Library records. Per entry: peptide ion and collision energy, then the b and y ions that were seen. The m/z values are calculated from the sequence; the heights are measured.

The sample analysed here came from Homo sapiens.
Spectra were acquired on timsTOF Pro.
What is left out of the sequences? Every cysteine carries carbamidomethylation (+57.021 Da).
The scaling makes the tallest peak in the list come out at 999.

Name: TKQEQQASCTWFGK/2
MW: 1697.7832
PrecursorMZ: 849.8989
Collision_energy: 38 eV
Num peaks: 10
351.203 999 y3
358.208 534 b3
487.251 307 b4
615.310 704 b5
638.330 500 y5
885.392 556 y7
901.437 693 b8
956.429 465 y8
1162.516 568 b10
1212.547 136 y10

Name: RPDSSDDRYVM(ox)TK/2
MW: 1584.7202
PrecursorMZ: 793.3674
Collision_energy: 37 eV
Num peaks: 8
254.161 999 b2
369.188 572 b3
494.264 500 y4
658.279 500 b6
773.306 250 b7
813.429 114 y6
929.407 562 b8
1217.547 229 y10

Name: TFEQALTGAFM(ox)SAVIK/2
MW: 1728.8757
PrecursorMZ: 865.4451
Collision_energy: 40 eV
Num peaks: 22
249.123 413 b2
260.197 253 y2
359.265 362 y3
378.166 536 b3
430.302 384 y4
506.225 159 b4
517.334 608 y5
577.262 970 b5
664.370 333 y6
690.346 818 b6
791.393 543 b7
811.438 644 y7
848.415 311 b8
882.475 166 y8
919.452 311 b9
939.497 999 y9
1040.545 586 y10
1066.520 195 b10
1153.629 348 y11
1224.666 369 y12
1352.724 340 y13
1481.767 434 y14

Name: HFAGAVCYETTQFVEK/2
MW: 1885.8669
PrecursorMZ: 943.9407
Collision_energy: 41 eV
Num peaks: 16
276.155 741 y2
285.135 849 b2
356.172 591 b3
375.224 226 y3
413.193 430 b4
484.230 784 b5
522.292 333 y4
583.299 516 b6
650.351 644 y5
743.329 322 b7
751.398 516 y6
852.446 408 y7
906.393 494 b8
1035.435 644 b9
1304.583 601 y10
1365.589 999 b12

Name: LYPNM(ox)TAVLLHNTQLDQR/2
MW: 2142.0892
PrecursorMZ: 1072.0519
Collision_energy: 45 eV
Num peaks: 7
303.178 895 y2
659.347 372 y5
736.333 813 b6
1019.523 372 b9
1124.581 267 y9
1237.665 999 y10
1336.733 360 y11

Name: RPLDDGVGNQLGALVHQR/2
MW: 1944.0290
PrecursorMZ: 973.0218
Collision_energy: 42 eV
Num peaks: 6
482.272 657 b4
597.299 999 b5
780.448 329 y7
1052.512 579 b10
1293.655 408 b13
1348.744 513 y13